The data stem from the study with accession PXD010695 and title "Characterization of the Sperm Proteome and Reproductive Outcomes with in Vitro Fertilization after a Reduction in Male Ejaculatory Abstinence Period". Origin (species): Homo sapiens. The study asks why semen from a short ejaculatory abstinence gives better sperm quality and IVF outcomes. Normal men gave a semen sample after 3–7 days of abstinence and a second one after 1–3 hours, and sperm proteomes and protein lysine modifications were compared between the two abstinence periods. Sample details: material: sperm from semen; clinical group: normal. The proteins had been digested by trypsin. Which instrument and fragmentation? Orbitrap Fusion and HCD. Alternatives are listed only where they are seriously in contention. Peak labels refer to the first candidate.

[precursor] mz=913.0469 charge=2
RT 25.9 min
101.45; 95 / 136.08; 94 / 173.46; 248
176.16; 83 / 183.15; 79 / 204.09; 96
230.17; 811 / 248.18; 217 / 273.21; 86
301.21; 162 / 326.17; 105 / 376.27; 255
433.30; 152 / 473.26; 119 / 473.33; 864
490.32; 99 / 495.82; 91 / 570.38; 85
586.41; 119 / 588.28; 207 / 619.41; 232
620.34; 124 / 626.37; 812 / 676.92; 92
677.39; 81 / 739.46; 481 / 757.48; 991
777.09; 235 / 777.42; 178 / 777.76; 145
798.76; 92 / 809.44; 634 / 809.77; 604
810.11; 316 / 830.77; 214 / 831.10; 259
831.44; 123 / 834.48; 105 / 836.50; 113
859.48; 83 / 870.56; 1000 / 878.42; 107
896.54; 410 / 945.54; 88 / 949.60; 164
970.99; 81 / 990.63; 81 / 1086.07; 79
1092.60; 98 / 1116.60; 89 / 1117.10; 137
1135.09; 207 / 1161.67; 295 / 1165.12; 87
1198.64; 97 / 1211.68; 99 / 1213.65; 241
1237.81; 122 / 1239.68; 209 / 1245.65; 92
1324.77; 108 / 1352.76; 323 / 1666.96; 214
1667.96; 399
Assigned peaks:
tag ion: 230.17
y1: 376.27
b2: 473.26
y2: 473.33
y3: 586.41
b3: 588.28
y6++: 619.41
b6++: 620.34
y7++: 676.92
b4: 945.54
b5: 1092.60
a6: 1211.68
y6: 1237.81
b6: 1239.68
a7: 1324.77
b7: 1352.76
Top candidate: [TMT6plex]-QDDK[TMT6plex]FFLPK[TMT6plex]
Match confidence: confident, 99%
Alternative assignments: none
Formula: C78[13C]12H140N15[15N]3O21
Calculated mass: 1824.0754 Da
Precursor error: +2.1 ppm
Bonds covered: 7 of 8
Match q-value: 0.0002
Protein: Insulin-degrading enzyme (IDE, P14735)
Protein positions: 563-571
Species: Homo sapiens
Order not fixed by the main ion series: Q1-D2